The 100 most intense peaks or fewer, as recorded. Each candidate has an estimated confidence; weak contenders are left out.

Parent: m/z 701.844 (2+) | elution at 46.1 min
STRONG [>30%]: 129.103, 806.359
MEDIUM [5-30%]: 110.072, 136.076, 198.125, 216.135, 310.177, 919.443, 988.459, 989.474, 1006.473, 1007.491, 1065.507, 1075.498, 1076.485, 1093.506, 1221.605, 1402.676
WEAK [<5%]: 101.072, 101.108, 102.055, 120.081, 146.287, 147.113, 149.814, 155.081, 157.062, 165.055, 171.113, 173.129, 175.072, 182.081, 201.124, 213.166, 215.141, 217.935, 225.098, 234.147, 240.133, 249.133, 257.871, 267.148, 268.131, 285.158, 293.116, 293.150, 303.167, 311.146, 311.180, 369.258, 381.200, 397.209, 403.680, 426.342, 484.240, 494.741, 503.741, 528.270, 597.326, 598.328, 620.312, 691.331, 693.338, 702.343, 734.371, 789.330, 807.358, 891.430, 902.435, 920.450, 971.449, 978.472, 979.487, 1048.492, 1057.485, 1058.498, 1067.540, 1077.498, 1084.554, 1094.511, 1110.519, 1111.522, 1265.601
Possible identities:
* HSRFYDLSSKY, probability 99%
PTMs: none | Chemical formula: C64H91N17O19 | Monoisotopic mass: 1401.6677 Da | Intensity explained: 62% | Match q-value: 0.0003 | Protein: 26S proteasome non-ATPase regulatory subunit 13 (PSMD13, Q9UNM6) | Protein positions: 152-162 | Neutral mass: 1401.673 Da | Stretches of unproven order: H1-S2
Ion assignments: 806.359 (b6) | 216.135 (internal SK) | 110.072 (imm H) | 1402.676 (parent) | 919.443 (b7) | 1093.506 (b9) | 310.177 (y2) | 1075.498 (b9-H2O) | 1065.507 (a9) | 1006.473 (b8) | 1076.485 (b9-NH3) | 988.459 (b8-H2O) | 136.076 (imm Y) | 198.125 (internal SK-H2O) | 1221.605 (b10) | 597.326 (y5) | 691.331 (b5) | 397.209 (y3) | 789.330 (b6-NH3) | 120.081 (imm F) | 182.081 (y1) | 484.240 (y4) | 225.098 (b2) | 503.741 (b8++) | 303.167 (internal SSK) | 920.450 (b7 M+1) | 807.358 (b6 M+1) | 293.150 (y2-NH3) | 1077.498 (b9-NH3 M+1) | 381.200 (b3) | 403.680 (b6++) | 528.270 (b4) | 157.062 (internal SS-H2O) | 285.158 (internal SSK-H2O) | 101.108 (imm K) | 494.741 (b8-H2O++) | 201.124 (internal LS) | 175.072 (internal SS) | 173.129 (internal LS-CO) | 1094.511 (b9 M+1) | 311.180 (y2 M+1) | 598.328 (y5 M+1)

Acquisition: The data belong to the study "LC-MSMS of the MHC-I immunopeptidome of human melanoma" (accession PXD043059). The specimen is from Homo sapiens. The sample: extract: MHC class I immunoprecipitated peptides. Data were acquired on peptides that had not been treated with a protease. Spectra from orbitrap.